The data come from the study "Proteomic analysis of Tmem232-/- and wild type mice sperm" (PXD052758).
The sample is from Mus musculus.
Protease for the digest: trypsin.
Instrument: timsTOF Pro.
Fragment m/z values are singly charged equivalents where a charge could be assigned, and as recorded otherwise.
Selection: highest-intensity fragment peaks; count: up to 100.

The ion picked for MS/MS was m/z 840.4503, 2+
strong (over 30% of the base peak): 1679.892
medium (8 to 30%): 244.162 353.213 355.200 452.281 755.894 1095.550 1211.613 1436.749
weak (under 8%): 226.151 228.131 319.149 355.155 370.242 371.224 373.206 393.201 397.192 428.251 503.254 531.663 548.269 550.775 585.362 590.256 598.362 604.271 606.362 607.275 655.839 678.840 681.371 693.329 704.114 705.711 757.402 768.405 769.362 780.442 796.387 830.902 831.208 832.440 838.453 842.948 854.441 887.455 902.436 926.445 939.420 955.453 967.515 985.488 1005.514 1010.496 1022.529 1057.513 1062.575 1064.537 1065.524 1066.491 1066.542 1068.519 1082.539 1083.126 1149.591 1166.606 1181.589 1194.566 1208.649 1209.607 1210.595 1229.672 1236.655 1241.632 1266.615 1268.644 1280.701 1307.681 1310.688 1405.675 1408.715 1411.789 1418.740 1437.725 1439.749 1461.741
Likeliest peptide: GLTVVQAFQELVEPK and a sodium ion in place of a proton (+21.982 Da), position not fixed by the fragments
Reliability: probable
Alternative assignments: -
Protein: Farnesyl pyrophosphate synthase (Fdps, Q920E5)
Peaks accounted for: prec (1679.89); b13 (1436.75); b4-H2O (353.21); y3-H2O (355.20); b10 (1095.55); b5-H2O (452.28); y2 (244.16); y10 (1210.60); b13-H2O (1418.74); y9 (1082.54); y9-NH3 (1065.52); y5 (585.36); y3 (373.21); int TVVQ (428.25); b6 (598.36); b4 (371.22); y9-H2O (1064.54); b11 (1208.65); b12 (1307.68)